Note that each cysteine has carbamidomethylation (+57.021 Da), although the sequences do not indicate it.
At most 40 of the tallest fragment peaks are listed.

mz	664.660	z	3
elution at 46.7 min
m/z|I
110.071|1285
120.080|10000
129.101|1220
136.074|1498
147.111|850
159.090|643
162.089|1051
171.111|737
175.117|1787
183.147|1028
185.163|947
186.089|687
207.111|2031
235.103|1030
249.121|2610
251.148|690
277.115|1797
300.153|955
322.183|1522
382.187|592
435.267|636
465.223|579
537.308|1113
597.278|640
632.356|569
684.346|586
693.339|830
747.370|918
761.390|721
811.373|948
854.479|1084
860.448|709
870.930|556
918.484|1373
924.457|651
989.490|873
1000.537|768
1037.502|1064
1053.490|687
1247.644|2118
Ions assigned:
* 147.11 = y1
* 632.36 = y6
* 761.39 = y7
* 1037.50 = y9
* 1247.64 = y11
* 235.10 = b2
* 129.10 = y1-18
* 684.35 = y12-17^2
* 207.11 = a2
* 249.12 = FE-28 internal
* 251.15 = LH internal
* 277.12 = FE internal
* 382.19 = MLH internal
* 110.07 = H immonium
* 120.08 = F immonium
Match: FSQMLHPIFEEASDVIK isolated at M+1
ID confidence: about even, 50%
Other candidates: FSQ(+0.98)MLHPIFEEASDVIK [about even, 40%]
Either deamidation, or the instrument picked a heavier isotope.
Species: Homo sapiens
Neutral mass: 1990.958 Da (M+1 peak)

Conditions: Material from Homo sapiens was analysed. Protease for the digest: trypsin. Fragmentation technique: HCD.